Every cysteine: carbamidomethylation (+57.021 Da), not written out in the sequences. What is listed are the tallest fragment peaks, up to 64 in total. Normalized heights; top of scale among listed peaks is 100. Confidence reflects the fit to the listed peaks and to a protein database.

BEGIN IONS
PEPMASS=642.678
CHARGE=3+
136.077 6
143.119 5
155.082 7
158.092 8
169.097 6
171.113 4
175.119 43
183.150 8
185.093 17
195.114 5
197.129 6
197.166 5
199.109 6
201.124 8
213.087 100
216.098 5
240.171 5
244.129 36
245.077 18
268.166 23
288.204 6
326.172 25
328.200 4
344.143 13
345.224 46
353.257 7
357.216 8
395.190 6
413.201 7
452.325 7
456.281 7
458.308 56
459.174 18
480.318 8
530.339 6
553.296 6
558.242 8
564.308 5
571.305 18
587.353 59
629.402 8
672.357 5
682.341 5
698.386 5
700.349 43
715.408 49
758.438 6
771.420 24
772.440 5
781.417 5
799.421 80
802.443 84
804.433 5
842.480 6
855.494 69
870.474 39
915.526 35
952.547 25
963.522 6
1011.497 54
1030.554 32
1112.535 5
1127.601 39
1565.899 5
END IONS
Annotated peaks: y1 +R (175.12); y2 +I (288.20); y3 +G (345.22); y4 +L (458.31); y5 +E (587.35); y6 +Q (715.41); y7 +S (802.44); y8 +L (915.53); y9 +D (1030.55); y10 +P (1127.60); y10^2 (564.31); b3 +KID (357.22); b4 +V (456.28); b5 +D (571.31); b6 +E (700.35); b7 +V (799.42); b9 +PD (1011.50); y1-NH3 (158.09); y3-NH3 (328.20); y6-NH3 (698.39); b5-H2O (553.30); b6-H2O (682.34); b7-H2O (781.42); a6 (672.36); a7 (771.42); internal LG-CO (143.12); internal LG (171.11); internal PD-CO (185.09); internal VP (197.13); internal LS (201.12); internal PD (213.09); internal SQ (216.10); internal DE (245.08); internal EVP (326.17); internal VDE (344.14); internal PDLS (413.20); internal DVDE (459.17)
ID: KIDVDEVPDLSQELGIR (confidence 99%)
Modified residues: none
Chemical formula: C83H140N22O30
Theoretical neutral mass: 1925.0106 Da
Share of listed intensity explained: 74%
Cleavages seen: 14 of 16
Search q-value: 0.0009
Protein: Thioredoxin domain-containing protein (BJF96_g6890, A0A2J8CVA9)
Order not shown by the fragments: K1-D3

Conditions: The sample originates from Verticillium dahliae JR2. Sample details: strain: JR2; material: mycelium; medium: potato dextrose medium; time: 5 days growth; extract: GFP-Trap pull-down eluate. Enzyme: trypsin. MS instrument: Q Exactive HF. These are deconvoluted peaks, so an ion of higher charge, the precursor included, can appear at its 1+ m/z.